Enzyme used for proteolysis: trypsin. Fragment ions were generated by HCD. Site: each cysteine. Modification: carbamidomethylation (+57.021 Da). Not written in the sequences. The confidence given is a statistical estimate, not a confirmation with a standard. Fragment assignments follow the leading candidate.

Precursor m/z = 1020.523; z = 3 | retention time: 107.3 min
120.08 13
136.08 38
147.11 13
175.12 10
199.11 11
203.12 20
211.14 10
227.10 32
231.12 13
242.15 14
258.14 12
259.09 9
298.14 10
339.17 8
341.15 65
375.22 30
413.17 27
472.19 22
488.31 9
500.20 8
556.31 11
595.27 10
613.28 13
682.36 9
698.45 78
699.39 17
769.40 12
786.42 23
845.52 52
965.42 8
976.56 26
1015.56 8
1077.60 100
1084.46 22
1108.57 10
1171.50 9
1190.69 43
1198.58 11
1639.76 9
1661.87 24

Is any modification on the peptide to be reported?
No, nothing to report.

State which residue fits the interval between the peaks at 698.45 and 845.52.
Gap: 147.07 | Match: phenylalanine (F) | Residue mass: 147.07

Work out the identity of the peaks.
147.11 = y1 +K, 375.22 = y3 +VE, 488.31 = y4 +L, 698.45 = y6 +PL, 845.52 = y7 +F, 976.56 = y8 +M, 1077.60 = y9 +T, 1190.69 = y10 +I, 1661.87 = y14, 231.12 = b2 +MV, 699.39 = b6, 786.42 = b7 +S, 1198.58 = b11, 258.14 = y2-H2O, 682.36 = b6-NH3, 769.40 = b7-NH3, 203.12 = a2, 199.11 = PE-CO internal, 211.14 = PL internal, 227.10 = PE internal, 242.15 = LQ internal, 298.14 = PEA internal, 341.15 = PEN internal, 413.17 = PEAD internal, 472.19 = PENM internal, 613.28 = PEADLS internal, 120.08 = imm. F

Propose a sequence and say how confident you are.
MVLQNLSPEADLSPENMITMFPLLVEK (99%)

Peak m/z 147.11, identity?
The peak at m/z 147.11 comes from y1, that is, the last residue (K), charge 1+.

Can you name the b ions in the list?
b2, b6, b7 and b11.

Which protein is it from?
Probable ATP-dependent RNA helicase DDX60 (DDX60, Q8IY21), residues 1094 to 1120.